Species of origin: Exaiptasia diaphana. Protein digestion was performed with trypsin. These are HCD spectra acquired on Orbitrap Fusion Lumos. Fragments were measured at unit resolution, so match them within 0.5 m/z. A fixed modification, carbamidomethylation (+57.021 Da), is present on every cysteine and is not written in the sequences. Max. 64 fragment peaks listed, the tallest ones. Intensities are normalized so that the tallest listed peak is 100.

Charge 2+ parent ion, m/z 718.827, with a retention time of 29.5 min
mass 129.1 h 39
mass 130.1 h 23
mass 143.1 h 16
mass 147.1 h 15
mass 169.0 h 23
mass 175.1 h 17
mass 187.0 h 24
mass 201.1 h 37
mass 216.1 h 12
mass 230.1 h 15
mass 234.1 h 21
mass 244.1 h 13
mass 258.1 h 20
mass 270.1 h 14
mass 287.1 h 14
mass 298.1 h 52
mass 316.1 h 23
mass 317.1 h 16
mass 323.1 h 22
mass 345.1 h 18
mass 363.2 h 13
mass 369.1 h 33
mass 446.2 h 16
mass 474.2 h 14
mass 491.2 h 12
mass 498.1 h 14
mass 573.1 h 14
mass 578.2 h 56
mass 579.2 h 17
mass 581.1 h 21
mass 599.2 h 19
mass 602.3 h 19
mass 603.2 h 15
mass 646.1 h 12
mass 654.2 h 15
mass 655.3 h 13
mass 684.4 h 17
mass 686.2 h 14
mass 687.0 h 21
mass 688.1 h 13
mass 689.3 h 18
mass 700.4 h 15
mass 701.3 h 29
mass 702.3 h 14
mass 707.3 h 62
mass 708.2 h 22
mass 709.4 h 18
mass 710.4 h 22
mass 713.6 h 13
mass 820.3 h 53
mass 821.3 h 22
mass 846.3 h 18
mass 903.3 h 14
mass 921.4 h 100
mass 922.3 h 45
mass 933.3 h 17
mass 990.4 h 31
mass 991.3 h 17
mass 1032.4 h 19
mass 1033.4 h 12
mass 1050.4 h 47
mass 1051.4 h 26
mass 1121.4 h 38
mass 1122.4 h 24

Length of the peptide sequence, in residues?
13 residues long.

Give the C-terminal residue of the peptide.
Lysine [K].

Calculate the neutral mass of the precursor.
Mass (neutral) 1435.639 Da, computed as (m/z − 1.00728) × 2.

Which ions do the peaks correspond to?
{"y1": 147.1, "y2": 234.1, "y3": 363.2, "y4": 491.2, "y5": 578.2, "y6": 707.3, "y7": 820.3, "y8": 921.4, "y9": 1050.4, "y10": 1121.4, "y12^2+": 654.2, "b2": 187.0, "b3": 316.1, "y1-H2O": 129.1, "y2-H2O": 216.1, "y6-H2O": 689.3, "b2-H2O": 169.0, "b3-H2O": 298.1, "b4-H2O": 369.1, "b5-H2O": 498.1, "b6-H2O": 599.2, "y3-H2O or y6-H2O^2+": 345.1, "y5 isotope": 579.2, "y6 isotope": 708.2, "y7 isotope": 821.3, "y8 isotope": 922.3, "y9 isotope": 1051.4, "y10 isotope": 1122.4}

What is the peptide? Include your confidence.
* EGEAETIESQESK	0.99

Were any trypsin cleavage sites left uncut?
Zero missed sites.

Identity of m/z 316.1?
The peak at m/z 316.1 is the ion b3, which here means the first 3 residues (EGE), charge 1+.

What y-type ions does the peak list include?
y1, y2, y3, y4, y5, y6, y7, y8, y9, y10 and y12.